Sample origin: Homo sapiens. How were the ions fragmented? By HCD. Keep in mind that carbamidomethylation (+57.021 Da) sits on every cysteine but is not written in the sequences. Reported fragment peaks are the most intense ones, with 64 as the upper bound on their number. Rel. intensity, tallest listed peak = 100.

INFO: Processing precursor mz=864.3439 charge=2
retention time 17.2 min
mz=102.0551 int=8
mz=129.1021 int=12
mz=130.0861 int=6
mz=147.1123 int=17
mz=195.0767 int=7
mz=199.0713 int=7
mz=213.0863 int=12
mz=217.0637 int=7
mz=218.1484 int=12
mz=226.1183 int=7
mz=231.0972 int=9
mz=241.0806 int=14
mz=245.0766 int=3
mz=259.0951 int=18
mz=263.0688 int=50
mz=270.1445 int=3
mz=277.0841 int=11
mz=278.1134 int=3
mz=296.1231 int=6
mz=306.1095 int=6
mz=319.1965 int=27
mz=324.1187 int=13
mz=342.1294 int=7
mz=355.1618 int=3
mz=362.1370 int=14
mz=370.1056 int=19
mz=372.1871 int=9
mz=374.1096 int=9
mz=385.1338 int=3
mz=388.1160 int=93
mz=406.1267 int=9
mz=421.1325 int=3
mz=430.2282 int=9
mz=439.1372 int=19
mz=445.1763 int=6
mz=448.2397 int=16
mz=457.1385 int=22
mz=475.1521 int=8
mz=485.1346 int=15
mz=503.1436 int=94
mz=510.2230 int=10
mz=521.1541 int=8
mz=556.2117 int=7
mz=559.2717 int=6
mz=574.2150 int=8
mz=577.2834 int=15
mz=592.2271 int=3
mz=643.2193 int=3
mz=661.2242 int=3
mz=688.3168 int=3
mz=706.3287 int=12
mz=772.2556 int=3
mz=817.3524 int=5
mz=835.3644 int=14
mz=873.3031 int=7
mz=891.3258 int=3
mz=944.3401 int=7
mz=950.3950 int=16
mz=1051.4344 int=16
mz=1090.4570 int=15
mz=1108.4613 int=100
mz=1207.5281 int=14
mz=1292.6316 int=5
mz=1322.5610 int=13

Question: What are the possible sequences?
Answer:
#1 EEM[Oxidation]DVGTDEEEETAK (almost certain)

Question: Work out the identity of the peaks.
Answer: a1 at 102.06 | y1-H2O at 129.10 | y1-NH3 at 130.09 | y1 at 147.11 | y2 at 218.15 | a2 at 231.10 | b2-H2O at 241.08 | int(DE) at 245.08 | b2 at 259.10 | int(M[Oxidation]D) at 263.07 | int(EM[Oxidation]) at 277.08 | y3 at 319.20 | b3-CH4SO at 342.13 | int(M[Oxidation]DV) at 362.14 | b3-H2O at 388.12 | b3 at 406.13 | y4-H2O at 430.23 | y4 at 448.24 | b4-H2O at 503.14 | b4 at 521.15 | y5-H2O at 559.27 | y5 at 577.28 | y6-H2O at 688.32 | y6 at 706.33 | y7-H2O at 817.35 | y7 at 835.36 | y8 at 950.40 | y9 at 1051.43 | y10-H2O at 1090.46 | y10 at 1108.46 | y11 at 1207.53 | y12 at 1322.56